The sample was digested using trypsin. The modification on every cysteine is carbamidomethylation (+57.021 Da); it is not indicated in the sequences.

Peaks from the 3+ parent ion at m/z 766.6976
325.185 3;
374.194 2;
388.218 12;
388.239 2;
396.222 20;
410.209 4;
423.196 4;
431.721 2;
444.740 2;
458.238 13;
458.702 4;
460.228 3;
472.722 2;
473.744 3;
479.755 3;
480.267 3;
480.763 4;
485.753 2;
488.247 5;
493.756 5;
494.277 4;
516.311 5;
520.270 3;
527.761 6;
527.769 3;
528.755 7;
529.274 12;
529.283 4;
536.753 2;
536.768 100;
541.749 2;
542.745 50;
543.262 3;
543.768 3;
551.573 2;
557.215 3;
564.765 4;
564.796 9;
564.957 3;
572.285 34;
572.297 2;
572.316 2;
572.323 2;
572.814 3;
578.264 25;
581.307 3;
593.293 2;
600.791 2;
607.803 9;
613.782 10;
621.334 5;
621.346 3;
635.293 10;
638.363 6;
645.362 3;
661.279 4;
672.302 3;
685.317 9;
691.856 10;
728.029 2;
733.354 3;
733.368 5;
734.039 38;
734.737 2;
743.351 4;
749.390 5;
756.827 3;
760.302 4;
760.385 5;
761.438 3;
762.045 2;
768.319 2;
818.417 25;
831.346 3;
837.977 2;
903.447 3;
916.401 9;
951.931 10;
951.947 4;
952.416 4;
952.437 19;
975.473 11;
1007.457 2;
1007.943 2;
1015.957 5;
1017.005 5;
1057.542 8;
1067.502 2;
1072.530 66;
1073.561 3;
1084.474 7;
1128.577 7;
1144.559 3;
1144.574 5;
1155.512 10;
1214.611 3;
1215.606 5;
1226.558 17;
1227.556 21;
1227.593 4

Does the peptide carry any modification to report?
Yes. To report: phosphorylation on S8.

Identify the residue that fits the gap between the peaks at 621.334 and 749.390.
It works out to 128.056, which fits glutamine (Q) (residue mass 128.059).

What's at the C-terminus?
It is lysine (K).

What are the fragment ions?
int. PVQ: 325.19
y4: 388.22
b4: 396.22
y10^2+: 488.25
y5: 516.31
y11-H2O^2+: 527.76
y11^2+: 536.77
int. PGGTDE: 557.22
y12^2+: 572.29
y13^2+: 607.80
b6: 621.33
y6: 645.36
y15^2+: 691.86
p-H3PO4^3+: 734.04
y7-NH3: 743.35
b7: 749.39
y7: 760.39
b8-H3PO4: 818.42
b8: 916.40
y19^2+: 951.93
y19^2+ isotope: 952.44
y10: 975.47
y20-NH3^2+: 1007.46
y20^2+: 1015.96
b11-H3PO4: 1057.54
b22-H2O^2+: 1067.50
y11: 1072.53
b10: 1084.47
b12-H3PO4: 1128.58
b11: 1155.51
y13: 1214.61
b12: 1226.56
b12 isotope: 1227.56

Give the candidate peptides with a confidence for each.
APVQPQQS(+79.97)PAAAPGGTDEKPSGK [high]; else PAVQPQQS(+79.97)PAAAPGGTDEKPSGK [very low]